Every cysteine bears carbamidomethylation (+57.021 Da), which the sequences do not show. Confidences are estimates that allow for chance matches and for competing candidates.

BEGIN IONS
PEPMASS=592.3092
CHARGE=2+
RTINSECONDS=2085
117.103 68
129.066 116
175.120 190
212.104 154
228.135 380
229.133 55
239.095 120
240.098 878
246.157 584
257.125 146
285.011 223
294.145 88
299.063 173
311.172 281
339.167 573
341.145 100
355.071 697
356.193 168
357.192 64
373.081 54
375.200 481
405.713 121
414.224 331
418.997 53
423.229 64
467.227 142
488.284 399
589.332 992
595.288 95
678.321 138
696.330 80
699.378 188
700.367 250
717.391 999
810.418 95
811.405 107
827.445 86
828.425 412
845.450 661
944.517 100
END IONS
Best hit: (pyro)-QQVQQTLEAR
Chance of being right: 0.99
Modifications: cyclisation to pyroglutamate on the N-terminus
Formula: C49H82N16O18
Mass error: +3.8 ppm
Share of listed intensity explained: 82%
Bond coverage: 8 of 9
Species: Homo sapiens
Measured neutral mass: 1182.604 Da
Explained peaks: y1 (175.120), a2 (212.104), QV internal (228.135), y2-NH3 (229.133), b2 (240.098), y2 (246.157), QQ internal (257.125), a3 (311.172), b3 (339.167), QVQ internal (356.193), y3-H2O (357.192), y3 (375.200), y7-H2O^2 (414.224), y7^2 (423.229), b4 (467.227), y4 (488.284), y5 (589.332), b5 (595.288), b6-H2O (678.321), b6 (696.330), y6-H2O (699.378), y6-NH3 (700.367), y6 (717.391), y7-H2O (827.445), y7-NH3 (828.425), y7 (845.450), y8 (944.517)

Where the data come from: Material from Homo sapiens was analysed. Fragmentation was carried out by HCD.